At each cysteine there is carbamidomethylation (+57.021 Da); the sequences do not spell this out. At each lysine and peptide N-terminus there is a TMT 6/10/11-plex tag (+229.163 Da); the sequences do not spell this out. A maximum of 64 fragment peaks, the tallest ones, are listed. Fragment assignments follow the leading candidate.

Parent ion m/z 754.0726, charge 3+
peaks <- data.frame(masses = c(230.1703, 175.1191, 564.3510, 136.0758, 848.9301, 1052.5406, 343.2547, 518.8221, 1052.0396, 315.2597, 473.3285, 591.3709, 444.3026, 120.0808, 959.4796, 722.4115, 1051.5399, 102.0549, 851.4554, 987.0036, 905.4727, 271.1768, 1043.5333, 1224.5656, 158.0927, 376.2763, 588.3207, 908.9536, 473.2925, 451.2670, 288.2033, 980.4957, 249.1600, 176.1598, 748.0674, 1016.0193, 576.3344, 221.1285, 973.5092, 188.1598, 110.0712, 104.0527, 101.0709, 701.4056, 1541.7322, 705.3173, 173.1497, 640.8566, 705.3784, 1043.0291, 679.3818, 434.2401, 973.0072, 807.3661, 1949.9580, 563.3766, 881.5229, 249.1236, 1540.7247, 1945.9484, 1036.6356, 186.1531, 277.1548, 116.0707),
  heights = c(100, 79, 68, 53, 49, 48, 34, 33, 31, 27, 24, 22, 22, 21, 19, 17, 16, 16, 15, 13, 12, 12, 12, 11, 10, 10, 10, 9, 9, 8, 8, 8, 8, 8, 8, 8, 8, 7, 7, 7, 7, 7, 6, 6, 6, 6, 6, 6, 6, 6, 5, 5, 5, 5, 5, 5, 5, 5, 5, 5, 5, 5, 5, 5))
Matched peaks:
  102.0549 E immonium
  104.0527 M immonium
  120.0808 F immonium
  136.0758 Y immonium
  158.0927 y1-17
  175.1191 y1
  221.1285 internal-TF-28
  230.1703 tag ion
  249.1236 internal-TF
  249.1600 internal-LY-28
  271.1768 y2-17
  277.1548 internal-LY
  288.2033 y2
  315.2597 a1
  343.2547 b1
  434.2401 y3-17
  444.3026 b2
  451.2670 y3
  473.2925 internal-DK
  518.8221 y6^2
  563.3766 a3
  564.3510 y4
  576.3344 y7^2
  588.3207 internal-DKD
  591.3709 b3
  640.8566 y8^2
  679.3818 y5
  701.4056 internal-DKDL
  705.3784 y9^2
  722.4115 b4
  748.0674 precursor-18^3
  848.9301 b10^2
  851.4554 b5
  905.4727 b11^2
  908.9536 y12^2
  959.4796 y13^2
  980.4957 b6
  987.0036 b12^2
  1036.6356 y6
  1224.5656 b8
Sequences that fit:
* LTFMEEEDKDLYIR - secure
Mods: only the fixed ones; Calculated mass: 2259.1863 Da; Neutral mass: 2259.196 Da; Order not fixed by the main ion series: none

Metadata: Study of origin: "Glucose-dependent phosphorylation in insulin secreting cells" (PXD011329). Organism of origin: Rattus norvegicus. Experimental condition: strain: INS-1E; material: cell lysate; medium: Krebs-Ringer bicarbonate HEPES buffer; extract: TiO2 phosphopeptide-enriched; multiplexed conditions: high glucose 16.7 mM and low glucose 2.5 mM at 5, 30 and 60 min. Digestion was done with trypsin. Spectra were acquired on LTQ Orbitrap Elite.